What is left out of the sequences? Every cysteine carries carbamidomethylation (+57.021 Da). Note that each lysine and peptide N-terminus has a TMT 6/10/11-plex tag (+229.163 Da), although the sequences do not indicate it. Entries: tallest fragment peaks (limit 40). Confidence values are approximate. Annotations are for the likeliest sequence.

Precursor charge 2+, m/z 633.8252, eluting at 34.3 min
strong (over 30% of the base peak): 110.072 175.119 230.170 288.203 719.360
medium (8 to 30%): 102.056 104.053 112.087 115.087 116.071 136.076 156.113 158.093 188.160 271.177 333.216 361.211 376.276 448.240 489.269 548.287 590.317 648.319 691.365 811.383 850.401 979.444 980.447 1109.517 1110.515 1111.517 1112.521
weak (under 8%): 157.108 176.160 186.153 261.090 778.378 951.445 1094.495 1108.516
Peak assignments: imm(E) = 102.056, imm(M) = 104.053, imm(R-NH3) = 112.087, y1-H2O+ = 157.108, y1-NH3+ = 158.093, y1+ = 175.119, cleaved tag = 230.170, internal EM = 261.090, y2-NH3+ = 271.177, y2+ = 288.203, a1+ = 333.216, b1+ = 361.211, b2+ = 489.269, y4+ = 548.287, b3+ = 590.317, a4+ = 691.365, b4+ = 719.360, y6+ = 778.378, b5+ = 850.401, a6+ = 951.445, b6+ = 979.444, b6+ iso1 = 980.447
Candidate sequences: {"MQTEMELR": 0.99}
Modifications: only the fixed ones
Backbone bonds with an ion: 7 of 7
Protein's organism: Mus musculus

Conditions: The sample originates from Mus musculus. Experimental condition: strain: C57BL/6 background; material: tibialis anterior muscle; health: mixed: healthy and Duchenne muscular dystrophy models; time: 80 weeks of age; multiplexed genotypes: wild type, mdx, mdx52 (3 mice each); fraction: IEF fraction 49. Proteins were subjected to digestion with trypsin. Instrument = Q Exactive; fragmentation = HCD.